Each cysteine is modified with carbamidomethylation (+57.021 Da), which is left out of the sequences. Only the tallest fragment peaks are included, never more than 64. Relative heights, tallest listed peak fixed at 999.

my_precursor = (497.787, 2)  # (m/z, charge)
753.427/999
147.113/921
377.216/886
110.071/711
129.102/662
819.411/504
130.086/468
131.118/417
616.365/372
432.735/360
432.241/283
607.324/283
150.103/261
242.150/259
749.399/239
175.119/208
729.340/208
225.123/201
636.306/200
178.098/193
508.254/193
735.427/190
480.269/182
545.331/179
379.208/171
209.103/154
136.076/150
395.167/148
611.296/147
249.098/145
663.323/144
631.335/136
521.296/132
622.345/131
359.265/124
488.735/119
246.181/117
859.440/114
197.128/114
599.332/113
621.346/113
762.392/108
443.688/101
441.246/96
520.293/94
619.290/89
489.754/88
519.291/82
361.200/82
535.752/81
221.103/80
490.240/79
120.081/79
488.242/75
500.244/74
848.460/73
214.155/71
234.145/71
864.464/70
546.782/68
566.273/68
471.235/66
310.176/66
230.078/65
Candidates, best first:
#1 LQHAADLVK, 99%
Modifications: none
Molecular formula: C44H75N13O13
Theoretical neutral mass: 993.5607 Da
Cleavages seen: 7 of 8
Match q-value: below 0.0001
Observed mass: 993.559 Da
Order not fixed by the main ion series: A5-D6
Fragment assignments:
| m/z | ion |
|---|---|
| 753.427 | y7 |
| 147.113 | y1 |
| 377.216 | y7^2 |
| 110.071 | imm(H) |
| 129.102 | y1-18 |
| 130.086 | y1-17 |
| 616.365 | y6 |
| 432.735 | y8-17^2 |
| 432.241 | b4-18 |
| 242.150 | b2 |
| 749.399 | b7 |
| 225.123 | b2-17 |
| 636.306 | b6 |
| 545.331 | y5 |
| 379.208 | b3 |
| 209.103 | internal-HA |
| 395.167 | internal-HAAD |
| 359.265 | y3 |
| 246.181 | y2 |
| 599.332 | y6-17 |
| 441.246 | y8^2 |
| 619.290 | b6-17 |
| 361.200 | b3-18 |
| 848.460 | b8 |
| 214.155 | a2 |
| 864.464 | y8-17 |

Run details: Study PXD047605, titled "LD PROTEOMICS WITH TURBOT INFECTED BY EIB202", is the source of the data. The biological material was derived from Scophthalmus maximus. Recorded for this sample: material: liver lipid droplets; time: 48 hours post-injection; treatment: PBS injection (control). Digestion protease: trypsin. The fragmentation method was HCD, and the measurements were made on Q Exactive HF.